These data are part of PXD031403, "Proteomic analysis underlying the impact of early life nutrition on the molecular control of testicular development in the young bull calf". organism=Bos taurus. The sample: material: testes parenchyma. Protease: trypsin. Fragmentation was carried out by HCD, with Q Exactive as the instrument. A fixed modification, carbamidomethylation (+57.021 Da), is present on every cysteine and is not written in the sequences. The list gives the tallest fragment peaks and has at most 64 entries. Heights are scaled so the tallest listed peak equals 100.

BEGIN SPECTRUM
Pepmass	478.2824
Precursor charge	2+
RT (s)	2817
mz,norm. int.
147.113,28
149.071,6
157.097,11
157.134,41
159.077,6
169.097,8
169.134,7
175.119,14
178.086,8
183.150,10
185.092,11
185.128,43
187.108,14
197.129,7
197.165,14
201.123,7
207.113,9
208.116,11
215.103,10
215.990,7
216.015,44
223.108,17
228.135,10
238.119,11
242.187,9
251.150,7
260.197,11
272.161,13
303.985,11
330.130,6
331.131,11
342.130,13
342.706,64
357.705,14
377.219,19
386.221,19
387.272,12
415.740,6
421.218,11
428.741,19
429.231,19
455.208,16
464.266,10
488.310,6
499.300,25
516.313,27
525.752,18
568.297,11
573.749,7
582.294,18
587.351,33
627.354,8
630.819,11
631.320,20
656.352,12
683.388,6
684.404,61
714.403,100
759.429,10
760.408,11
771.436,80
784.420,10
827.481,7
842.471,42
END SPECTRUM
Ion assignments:
175.119,y1
387.272,y3
516.313,y4
587.351,y5
684.404,y6
342.706,y6^2+
771.436,y7
386.221,y7^2+
842.471,y8
185.128,b2
272.161,b3
377.219,y7-18^2+
157.134,a2
157.097,internal-SP-28
159.077,internal-AS
169.097,internal-PA
185.092,internal-SP
Assignment: IASPAEVIR 99%
Explained intensity: 43% | Bonds covered: 7 of 8 | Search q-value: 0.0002 | Species: Bos taurus